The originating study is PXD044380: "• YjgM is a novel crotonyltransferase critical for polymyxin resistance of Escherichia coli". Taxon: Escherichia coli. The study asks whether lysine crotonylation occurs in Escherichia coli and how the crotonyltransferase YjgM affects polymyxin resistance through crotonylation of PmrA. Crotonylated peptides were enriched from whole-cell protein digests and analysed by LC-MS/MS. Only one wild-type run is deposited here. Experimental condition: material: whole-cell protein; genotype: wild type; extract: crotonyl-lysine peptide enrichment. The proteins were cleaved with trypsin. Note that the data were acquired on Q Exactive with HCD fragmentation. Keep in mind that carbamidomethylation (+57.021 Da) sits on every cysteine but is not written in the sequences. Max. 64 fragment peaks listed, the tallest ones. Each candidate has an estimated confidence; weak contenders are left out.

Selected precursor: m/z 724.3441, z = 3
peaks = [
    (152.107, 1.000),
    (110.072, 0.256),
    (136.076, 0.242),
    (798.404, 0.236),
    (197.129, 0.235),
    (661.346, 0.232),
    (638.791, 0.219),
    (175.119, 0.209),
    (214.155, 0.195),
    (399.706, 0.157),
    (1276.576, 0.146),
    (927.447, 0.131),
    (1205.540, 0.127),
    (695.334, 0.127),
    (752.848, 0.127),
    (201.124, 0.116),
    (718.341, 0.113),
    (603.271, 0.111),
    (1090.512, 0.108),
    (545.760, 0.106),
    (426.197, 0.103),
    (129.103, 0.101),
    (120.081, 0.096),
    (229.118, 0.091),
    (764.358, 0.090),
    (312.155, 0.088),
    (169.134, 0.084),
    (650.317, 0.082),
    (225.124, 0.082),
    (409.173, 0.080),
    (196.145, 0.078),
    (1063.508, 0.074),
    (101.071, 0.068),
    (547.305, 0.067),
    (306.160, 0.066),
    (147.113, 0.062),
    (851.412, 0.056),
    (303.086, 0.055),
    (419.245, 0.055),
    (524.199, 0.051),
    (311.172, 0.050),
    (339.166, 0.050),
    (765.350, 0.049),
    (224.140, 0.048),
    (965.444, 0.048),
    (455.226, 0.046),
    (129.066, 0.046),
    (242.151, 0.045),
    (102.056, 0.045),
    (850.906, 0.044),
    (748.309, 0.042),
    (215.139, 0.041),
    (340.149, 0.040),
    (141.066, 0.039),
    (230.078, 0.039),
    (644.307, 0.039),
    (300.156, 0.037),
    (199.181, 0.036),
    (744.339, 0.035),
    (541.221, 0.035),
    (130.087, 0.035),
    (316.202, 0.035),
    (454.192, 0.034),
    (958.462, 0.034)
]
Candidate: QLDNK(cr)DIADYEHNQLMR
Reliability: 0.99
Mods: crotonylation on K5 | Elemental formula: C92H143N27O32S | Monoisotopic mass: 2170.0113 Da | Error: -0.4 ppm | Share of listed intensity explained: 66% | Backbone bonds with an ion: 14 of 16 | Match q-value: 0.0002 | From protein: Phosphoenolpyruvate carboxylase (ppc, Q8X743) | Location: 160-176 | Species: Escherichia coli | Observed mass: 2170.010 Da | Order taken from the database: Q1-L2, D3-N4
Matched peaks: {"175.119": "y(1)", "306.160": "y(2)", "419.245": "y(3)", "547.305": "y(4)", "661.346": "y(5)", "798.404": "y(6)", "399.706": "y(6)++", "927.447": "y(7)", "1090.512": "y(8)", "545.760": "y(8)++", "1205.540": "y(9)", "603.271": "y(9)++", "1276.576": "y(10)", "638.791": "y(10)++", "695.334": "y(11)++", "752.848": "y(12)++", "850.906": "y(13)++", "965.444": "y(15)++", "242.151": "b(2)", "455.226": "y(7)-H2O++", "744.339": "y(12)-NH3++", "224.140": "b(2)-H2O", "225.124": "b(2)-NH3", "339.166": "b(3)-H2O", "340.149": "b(3)-NH3", "454.192": "b(4)-NH3", "650.317": "b(5)-NH3", "764.358": "b(6)-H2O", "1063.508": "b(9)-H2O", "101.071": "a(1)", "214.155": "a(2)", "718.341": "prec-H2O+++", "201.124": "int LD-CO", "229.118": "int LD", "230.078": "int DN", "300.156": "int DIA", "311.172": "int NK(cr)", "312.155": "int K(cr)D", "426.197": "int DNK(cr)", "102.056": "immonium E", "110.072": "immonium H", "136.076": "immonium Y", "851.412": "y(13)++ iso1"}